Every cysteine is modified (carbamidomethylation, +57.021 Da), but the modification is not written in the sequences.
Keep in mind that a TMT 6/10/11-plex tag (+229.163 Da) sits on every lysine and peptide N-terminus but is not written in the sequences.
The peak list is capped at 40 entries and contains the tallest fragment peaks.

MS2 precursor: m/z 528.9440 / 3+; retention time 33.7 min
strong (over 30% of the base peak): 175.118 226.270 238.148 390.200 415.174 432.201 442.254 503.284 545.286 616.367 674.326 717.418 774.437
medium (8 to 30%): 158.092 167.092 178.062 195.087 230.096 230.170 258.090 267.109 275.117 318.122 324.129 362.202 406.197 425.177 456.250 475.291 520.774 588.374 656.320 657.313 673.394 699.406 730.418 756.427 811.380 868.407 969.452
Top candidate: CILTGHELPCR
Reliability: 99%
Other candidates: none close
PTMs: only the fixed ones; Bonds covered: 9 of 10; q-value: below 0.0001; Protein: Surfeit locus protein 2 (SURF2, Q15527); Observed mass: 1583.810 Da
Marked peaks: y1-NH3+ 158.09, int GH-CO 167.09, y1+ 175.12, int GH 195.09, int PC-CO 230.10, whole tag 230.17, int PC 258.09, int HE 267.11, y2-NH3+ 318.12, int GHE 324.13, a1+ 362.20, b1+ 390.20, y6++ 406.20, y3-NH3+ 415.17, int TGHE 425.18, y3+ 432.20, b6++ 456.25, a2+ 475.29, b2+ 503.28, b7++ 520.77, y4+ 545.29, a3+ 588.37, b3+ 616.37, y5-H2O+ 656.32, y5+ 674.33, b4-H2O+ 699.41, b4+ 717.42, b5-H2O+ 756.43, b5+ 774.44, y6+ 811.38, y7+ 868.41, y8+ 969.45

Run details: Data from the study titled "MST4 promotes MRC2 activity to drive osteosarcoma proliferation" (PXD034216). Sample from Homo sapiens. Experimental condition: strain: SaOS-2; material: osteosarcoma cells; tmt mix: MST4 overexpression and empty vector control, three replicates each. Protein digestion was performed with trypsin. Fragmentation: HCD; instrument: Orbitrap Fusion.